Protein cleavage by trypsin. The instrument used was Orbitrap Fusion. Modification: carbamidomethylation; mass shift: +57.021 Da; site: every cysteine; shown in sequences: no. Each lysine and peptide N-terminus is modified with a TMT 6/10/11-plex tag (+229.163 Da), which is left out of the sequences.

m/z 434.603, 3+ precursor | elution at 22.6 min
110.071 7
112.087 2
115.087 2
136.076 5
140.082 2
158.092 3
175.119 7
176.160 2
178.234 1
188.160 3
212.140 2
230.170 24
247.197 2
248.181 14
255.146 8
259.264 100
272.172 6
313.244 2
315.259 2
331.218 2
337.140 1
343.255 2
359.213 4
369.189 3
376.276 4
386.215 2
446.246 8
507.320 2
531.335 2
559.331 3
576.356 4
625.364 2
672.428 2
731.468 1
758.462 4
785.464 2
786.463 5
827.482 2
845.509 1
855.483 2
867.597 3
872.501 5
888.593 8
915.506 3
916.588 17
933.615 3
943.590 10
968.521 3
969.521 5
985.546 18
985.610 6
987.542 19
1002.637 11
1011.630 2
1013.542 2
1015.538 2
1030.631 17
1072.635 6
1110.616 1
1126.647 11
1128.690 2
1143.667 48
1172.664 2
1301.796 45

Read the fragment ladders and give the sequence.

Since the precursor at m/z 434.603 has charge 3+, its neutral mass is 1300.787 Da.

y ions in order from the C-terminus, measured from water plus a proton (19.018):
y1 175.119: +156.101 = R
y2 272.172: +97.053 = P
y3 386.215: +114.043 = N
y ion 943.590: +557.375 = unidentified residues
Delta (MH+ - last y): 358.20 = E with the terminal +229.16

b ladder, starting at 1.007 for a proton, read from the N-terminus:
b1 359.213: +358.206 = E with the terminal +229.16
b2 446.246: +87.033 = S
b3 559.331: +113.085 = L/I
b4 916.588: +357.257 = K(+229.16)
b5 1030.631: +114.043 = N
Step from the last b ion to MH+ less water: 253.15 = possibly P + R (order not shown)

The spectrum is assigned to ESLKNPR, calculated mass 1300.787 Da. Caveat: nothing in these steps tells L from I.

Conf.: 0.99
Matched peaks:
112.087  imm R-NH3
158.092  y(1)-NH3
175.119  y(1)
230.170  intact tag
255.146  y(2)-NH3
272.172  y(2)
331.218  a(1)
359.213  b(1)
369.189  y(3)-NH3
386.215  y(3)
446.246  b(2)
531.335  a(3)
559.331  b(3)
888.593  a(4)
916.588  b(4)
943.590  y(6)
1002.637  a(5)
1030.631  b(5)
1301.796  precursor